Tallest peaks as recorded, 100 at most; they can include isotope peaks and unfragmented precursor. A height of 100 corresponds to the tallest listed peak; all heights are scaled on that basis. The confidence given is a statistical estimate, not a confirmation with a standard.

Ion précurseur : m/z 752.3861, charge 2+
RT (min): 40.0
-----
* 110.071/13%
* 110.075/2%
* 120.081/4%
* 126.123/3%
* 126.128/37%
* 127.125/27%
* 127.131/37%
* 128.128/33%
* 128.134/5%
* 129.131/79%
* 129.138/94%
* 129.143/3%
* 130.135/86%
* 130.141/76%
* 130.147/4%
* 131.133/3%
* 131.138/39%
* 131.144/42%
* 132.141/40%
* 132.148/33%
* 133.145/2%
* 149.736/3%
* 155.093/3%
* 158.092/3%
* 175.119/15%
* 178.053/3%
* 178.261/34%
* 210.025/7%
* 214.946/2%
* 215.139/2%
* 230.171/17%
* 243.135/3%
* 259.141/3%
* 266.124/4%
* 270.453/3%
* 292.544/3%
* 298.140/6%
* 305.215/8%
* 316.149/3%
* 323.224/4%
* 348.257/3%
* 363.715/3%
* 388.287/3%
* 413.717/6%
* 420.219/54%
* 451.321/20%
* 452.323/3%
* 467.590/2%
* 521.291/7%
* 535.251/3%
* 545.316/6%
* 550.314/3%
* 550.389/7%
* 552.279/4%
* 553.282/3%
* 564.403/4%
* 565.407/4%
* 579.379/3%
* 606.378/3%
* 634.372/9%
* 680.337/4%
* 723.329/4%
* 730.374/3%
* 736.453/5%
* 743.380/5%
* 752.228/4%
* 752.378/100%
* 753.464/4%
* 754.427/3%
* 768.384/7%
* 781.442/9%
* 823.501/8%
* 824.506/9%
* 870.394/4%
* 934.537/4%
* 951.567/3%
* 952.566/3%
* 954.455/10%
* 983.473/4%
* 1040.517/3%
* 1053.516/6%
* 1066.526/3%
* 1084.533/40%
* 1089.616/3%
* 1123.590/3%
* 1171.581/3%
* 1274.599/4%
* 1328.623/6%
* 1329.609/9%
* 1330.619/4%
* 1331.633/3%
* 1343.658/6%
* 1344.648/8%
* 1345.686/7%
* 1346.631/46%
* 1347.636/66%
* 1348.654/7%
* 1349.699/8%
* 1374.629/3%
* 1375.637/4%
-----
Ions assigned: y1 +R = 175.119, y4 +SGT = 420.219, y5 +D = 535.251, y7 +TS = 723.329, y8 +F = 870.394, y9 +L = 983.473, b2 +(+304.21)-DT = 521.291, b3 +L = 634.372, b4 +F = 781.442, b7 +TSD = 1084.533, b8 +S = 1171.581, y1-NH3 = 158.092, y2-NH3 = 259.141, b7-H2O = 1066.526, a3 = 606.378, precursor-H2O++ = 743.380, Imm-F = 120.081, cleaved tag = 305.215, reporter ion = 126.123, reporter ion = 126.128, reporter ion = 127.125, reporter ion = 127.131, reporter ion = 128.128, reporter ion = 128.134, reporter ion = 129.131, reporter ion = 129.138, reporter ion = 129.143, reporter ion = 130.135, reporter ion = 130.141, reporter ion = 130.147, reporter ion = 131.133, reporter ion = 131.138, reporter ion = 131.144, reporter ion = 132.141, reporter ion = 132.148, reporter ion = 133.145
Candidate peptides:
1) (+304.21)-DTLFTSDSGTR (0.99)
Mods: a TMTpro tag on the N-terminus | Molecular formula: C57[13C]7H103N15[15N]2O24 | Backbone bonds with an ion: 7 of 10 | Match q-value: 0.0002 | Source protein: Collagen alpha-1(XIV) chain (Col14a1, Q80X19) | Location: 1122-1132 | Species: Mus musculus | Observed mass: 1502.758 Da | Residues whose order the peaks leave open: D1-T2, T5-S6, G9-T10

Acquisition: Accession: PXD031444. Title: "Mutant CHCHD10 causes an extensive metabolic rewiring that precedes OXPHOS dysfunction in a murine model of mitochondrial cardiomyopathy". organism=Mus musculus. Experimental condition: material: heart. The digest was prepared with trypsin. The mass spectrometer used was Orbitrap Fusion Lumos, with HCD as the fragmentation method.